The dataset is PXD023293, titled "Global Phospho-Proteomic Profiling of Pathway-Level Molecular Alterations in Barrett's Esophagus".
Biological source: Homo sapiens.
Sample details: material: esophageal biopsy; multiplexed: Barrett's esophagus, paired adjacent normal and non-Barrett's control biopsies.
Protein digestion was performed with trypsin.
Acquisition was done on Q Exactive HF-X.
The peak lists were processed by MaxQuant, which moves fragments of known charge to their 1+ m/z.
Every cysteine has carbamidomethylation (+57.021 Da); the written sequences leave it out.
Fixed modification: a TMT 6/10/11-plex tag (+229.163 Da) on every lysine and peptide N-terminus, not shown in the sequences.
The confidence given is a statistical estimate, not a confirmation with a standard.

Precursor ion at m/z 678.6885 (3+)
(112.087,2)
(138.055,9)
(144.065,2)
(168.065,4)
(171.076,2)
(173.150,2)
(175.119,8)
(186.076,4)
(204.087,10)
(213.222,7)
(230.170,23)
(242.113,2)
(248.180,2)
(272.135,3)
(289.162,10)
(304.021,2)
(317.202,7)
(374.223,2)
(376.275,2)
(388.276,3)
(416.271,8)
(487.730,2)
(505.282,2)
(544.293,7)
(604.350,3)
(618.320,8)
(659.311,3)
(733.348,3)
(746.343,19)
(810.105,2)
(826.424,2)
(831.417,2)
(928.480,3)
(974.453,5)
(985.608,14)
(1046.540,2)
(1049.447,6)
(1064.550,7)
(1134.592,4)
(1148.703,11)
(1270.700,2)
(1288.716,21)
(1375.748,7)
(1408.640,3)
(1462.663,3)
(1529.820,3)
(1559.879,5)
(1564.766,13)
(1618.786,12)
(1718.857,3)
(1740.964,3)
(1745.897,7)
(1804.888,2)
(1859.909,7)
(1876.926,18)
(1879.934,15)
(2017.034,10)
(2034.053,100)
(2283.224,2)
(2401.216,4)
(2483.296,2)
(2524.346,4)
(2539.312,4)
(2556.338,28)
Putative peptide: SVPKDSTDSPGSENR
Probability: 99%
Error: +0.3 ppm
Explained intensity: 53%
Cleavages seen: 8 of 14
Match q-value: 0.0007
Species: Homo sapiens
Neutral mass: 2033.044 Da
Assignments:
(112.087,2) [immonium R-NH3]
(138.055,9) [?]
(144.065,2) [?]
(168.065,4) [?]
(171.076,2) [?]
(173.150,2) [?]
(175.119,8) [y1]
(186.076,4) [?]
(204.087,10) [?]
(213.222,7) [?]
(230.170,23) [whole tag]
(242.113,2) [internal-SPG]
(248.180,2) [?]
(272.135,3) [y2-NH3]
(289.162,10) [y2]
(304.021,2) [?]
(317.202,7) [b1]
(374.223,2) [?]
(376.275,2) [?]
(388.276,3) [a2]
(416.271,8) [b2]
(487.730,2) [?]
(505.282,2) [?]
(544.293,7) [?]
(604.350,3) [?]
(618.320,8) [?]
(659.311,3) [y6]
(733.348,3) [?]
(746.343,19) [y7]
(810.105,2) [?]
(826.424,2) [?]
(831.417,2) [?]
(928.480,3) [?]
(974.453,5) [?]
(985.608,14) [b5]
(1046.540,2) [?]
(1049.447,6) [y10]
(1064.550,7) [?]
(1134.592,4) [?]
(1148.703,11) [?]
(1270.700,2) [b8-H2O]
(1288.716,21) [b8]
(1375.748,7) [b9]
(1408.640,3) [?]
(1462.663,3) [?]
(1529.820,3) [b11]
(1559.879,5) [?]
(1564.766,13) [?]
(1618.786,12) [y13]
(1718.857,3) [?]
(1740.964,3) [?]
(1745.897,7) [b13]
(1804.888,2) [?]
(1859.909,7) [?]
(1876.926,18) [?]
(1879.934,15) [?]
(2017.034,10) [?]
(2034.053,100) [precursor]
(2283.224,2) [?]
(2401.216,4) [?]
(2483.296,2) [?]
(2524.346,4) [?]
(2539.312,4) [?]
(2556.338,28) [?]